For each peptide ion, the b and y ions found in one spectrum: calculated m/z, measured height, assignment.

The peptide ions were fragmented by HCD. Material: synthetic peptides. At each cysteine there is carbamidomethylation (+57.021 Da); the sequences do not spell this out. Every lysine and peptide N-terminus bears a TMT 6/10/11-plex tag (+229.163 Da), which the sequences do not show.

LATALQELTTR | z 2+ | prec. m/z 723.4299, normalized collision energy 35
175.119;39 (y1), 276.167;11 (y2), 343.254;100 (b1)
377.214;7 (y3), 414.291;45 (b2), 490.298;38 (y4)
515.339;24 (b3), 586.376;58 (b4), 619.341;10 (y5)
699.460;40 (b5), 747.400;11 (y6), 827.519;30 (b6)
860.484;15 (y7), 931.521;16 (y8), 956.561;46 (b7)
1032.568;30 (y9), 1069.646;14 (b8), 1103.605;58 (y10)
1170.693;5 (b9), 1271.741;6 (b10)

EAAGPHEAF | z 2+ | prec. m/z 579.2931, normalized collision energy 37
166.086;4 (y1), 237.123;1 (y2), 359.213;2 (b1)
396.714;50 (b6++), 430.250;5 (b2), 461.235;32 (b7++)
496.754;9 (b8++), 501.287;9 (b3), 558.308;100 (b4)
655.361;17 (b5), 792.420;4 (b6)

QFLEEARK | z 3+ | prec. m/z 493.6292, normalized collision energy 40
120.081;26 (imm(F)), 266.692;3 (y2++), 302.211;100 (y3++)
358.229;92 (b1), 366.732;28 (y4++), 376.276;94 (y1)
431.253;5 (y5++), 487.795;8 (y6++), 505.297;99 (b2)
532.377;1 (y2), 552.306;8 (b7++), 603.414;5 (y3)
618.381;52 (b3), 732.457;4 (y4), 747.424;59 (b4)
861.499;8 (y5), 876.466;36 (b5), 947.504;12 (b6)
974.583;7 (y6), 1121.652;15 (y7)